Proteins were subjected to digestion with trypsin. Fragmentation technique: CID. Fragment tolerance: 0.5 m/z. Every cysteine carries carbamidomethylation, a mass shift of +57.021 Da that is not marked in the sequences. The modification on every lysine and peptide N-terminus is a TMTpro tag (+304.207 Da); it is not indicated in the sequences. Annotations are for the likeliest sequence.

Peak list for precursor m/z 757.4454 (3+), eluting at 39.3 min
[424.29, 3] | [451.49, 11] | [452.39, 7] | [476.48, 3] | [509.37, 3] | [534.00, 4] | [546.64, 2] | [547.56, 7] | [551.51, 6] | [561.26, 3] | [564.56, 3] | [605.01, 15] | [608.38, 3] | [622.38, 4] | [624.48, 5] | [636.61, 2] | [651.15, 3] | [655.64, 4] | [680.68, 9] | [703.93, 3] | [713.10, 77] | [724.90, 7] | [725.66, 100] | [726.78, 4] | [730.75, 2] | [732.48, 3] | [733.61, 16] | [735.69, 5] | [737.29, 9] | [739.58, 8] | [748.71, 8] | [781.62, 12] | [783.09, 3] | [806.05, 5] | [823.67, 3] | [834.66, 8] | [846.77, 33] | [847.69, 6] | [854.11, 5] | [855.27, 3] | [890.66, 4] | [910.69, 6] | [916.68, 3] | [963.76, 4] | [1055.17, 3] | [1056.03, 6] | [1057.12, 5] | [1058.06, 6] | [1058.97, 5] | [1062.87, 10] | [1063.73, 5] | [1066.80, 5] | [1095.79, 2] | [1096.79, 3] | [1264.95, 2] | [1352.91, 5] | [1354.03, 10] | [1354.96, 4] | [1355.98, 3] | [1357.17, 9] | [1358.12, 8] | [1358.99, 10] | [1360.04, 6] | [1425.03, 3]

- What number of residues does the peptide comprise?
  Residue count: 12.

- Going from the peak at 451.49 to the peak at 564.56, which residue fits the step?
  Observed 113.07, residue mass 113.08, matched to leucine or isoleucine (L/I).

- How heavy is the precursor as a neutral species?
  The value is 2269.314 Da, the product of (m/z − 1.00728) and 3.

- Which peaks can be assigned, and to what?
  451.49: y1
564.56: y2
605.01: b5^2
655.64: b6^2
713.10: b7^2
846.77: y5
847.69: y5 M+1
910.69: b11^2
1062.87: y7
1063.73: y7 M+1
1425.03: b7

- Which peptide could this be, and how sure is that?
    LQKDDTDPGQLK (prob. 98%)